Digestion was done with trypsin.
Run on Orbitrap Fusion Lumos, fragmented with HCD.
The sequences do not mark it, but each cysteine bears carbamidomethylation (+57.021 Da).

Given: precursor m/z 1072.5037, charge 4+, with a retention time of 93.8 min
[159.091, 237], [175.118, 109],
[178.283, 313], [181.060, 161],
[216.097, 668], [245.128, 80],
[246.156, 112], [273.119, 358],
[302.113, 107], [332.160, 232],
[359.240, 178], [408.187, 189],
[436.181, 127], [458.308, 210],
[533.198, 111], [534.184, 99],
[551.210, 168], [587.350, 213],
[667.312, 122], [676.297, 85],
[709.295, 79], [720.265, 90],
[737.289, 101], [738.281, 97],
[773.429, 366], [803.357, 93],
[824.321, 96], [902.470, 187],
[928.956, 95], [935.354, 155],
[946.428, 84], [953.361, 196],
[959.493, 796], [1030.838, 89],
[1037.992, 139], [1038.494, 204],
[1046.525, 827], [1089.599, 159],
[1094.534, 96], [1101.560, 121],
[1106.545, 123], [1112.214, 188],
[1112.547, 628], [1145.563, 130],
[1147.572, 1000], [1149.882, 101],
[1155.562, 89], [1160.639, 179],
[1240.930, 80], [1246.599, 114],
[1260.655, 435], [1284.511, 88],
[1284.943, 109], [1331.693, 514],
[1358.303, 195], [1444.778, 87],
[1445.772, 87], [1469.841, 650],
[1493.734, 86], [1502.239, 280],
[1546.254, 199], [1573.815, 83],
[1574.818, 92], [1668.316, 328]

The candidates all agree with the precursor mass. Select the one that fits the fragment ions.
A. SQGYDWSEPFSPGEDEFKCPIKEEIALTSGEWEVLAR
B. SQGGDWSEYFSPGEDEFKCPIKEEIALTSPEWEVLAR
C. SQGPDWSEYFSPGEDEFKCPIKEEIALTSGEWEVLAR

Option A. b and y ions that find a matching peak: 25 for A, 10 for B and 19 for C.

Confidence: 99%
Annotated peaks: 159.091 immonium W | 175.118 y1 | 216.097 b2 | 245.128 int(PF) | 246.156 y2 | 273.119 b3 | 302.113 int(DW) | 332.160 int(PFS) | 359.240 y3 | 408.187 a4 | 436.181 b4 | 458.308 y4 | 533.198 b5-18 | 534.184 b5-17 | 551.210 b5 | 587.350 y5 | 709.295 a6 | 720.265 b6-17 | 737.289 b6 | 773.429 y6 | 824.321 b7 | 902.470 y7 | 935.354 b8-18 | 953.361 b8 | 959.493 y8 | 1030.838 y27^3+ | 1046.525 y9 | 1112.214 y29^3+ | 1112.547 y29^3+ 13C | 1147.572 y10 | 1260.655 y11 | 1284.511 b11 | 1331.693 y12 | 1444.778 y13 | 1445.772 y13 13C | 1493.734 y26-17^2+ | 1502.239 y26^2+ | 1573.815 y14 | 1574.818 y14 13C